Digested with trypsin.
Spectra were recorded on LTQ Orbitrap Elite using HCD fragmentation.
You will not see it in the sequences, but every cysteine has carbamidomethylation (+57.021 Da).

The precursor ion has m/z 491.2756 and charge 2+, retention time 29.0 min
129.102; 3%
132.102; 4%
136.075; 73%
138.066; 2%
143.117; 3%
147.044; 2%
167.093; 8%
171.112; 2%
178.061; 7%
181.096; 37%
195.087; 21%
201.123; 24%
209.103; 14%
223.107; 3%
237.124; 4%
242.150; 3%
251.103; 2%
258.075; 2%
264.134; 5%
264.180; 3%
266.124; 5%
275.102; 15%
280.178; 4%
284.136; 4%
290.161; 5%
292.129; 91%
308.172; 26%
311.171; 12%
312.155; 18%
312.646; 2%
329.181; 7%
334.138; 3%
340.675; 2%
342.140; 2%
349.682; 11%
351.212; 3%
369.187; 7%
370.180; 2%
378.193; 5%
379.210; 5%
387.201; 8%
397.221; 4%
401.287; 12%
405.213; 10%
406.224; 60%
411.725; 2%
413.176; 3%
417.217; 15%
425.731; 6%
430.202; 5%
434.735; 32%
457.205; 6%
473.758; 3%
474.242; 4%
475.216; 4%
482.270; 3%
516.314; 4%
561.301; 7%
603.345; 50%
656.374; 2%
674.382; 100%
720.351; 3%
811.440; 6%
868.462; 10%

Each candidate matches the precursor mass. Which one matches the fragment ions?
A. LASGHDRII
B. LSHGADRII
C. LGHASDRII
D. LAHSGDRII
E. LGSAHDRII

Candidate C, LGHASDRII.

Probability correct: 99%
Fragment annotation: 132.102 y1 +I; 401.287 y3 +RI; 516.314 y4 +D; 603.345 y5 +S; 674.382 y6 +A; 811.440 y7 +H; 406.224 y7(2+); 868.462 y8 +G; 434.735 y8(2+); 171.112 b2 +LG; 308.172 b3 +H; 379.210 b4 +A; 369.187 b7(2+) +SDR; 425.731 b8(2+) +I; 656.374 y6-H2O; 329.181 y6-NH3(2+); 397.221 y7-H2O(2+); 290.161 b3-H2O; 417.217 b8-NH3(2+); 143.117 a2; 280.178 a3; 351.212 a4; 482.270 prec-H2O(2+); 167.093 int. GH-CO; 195.087 int. GH; 209.103 int. HA; 266.124 int. GHA; 430.202 int. ASDR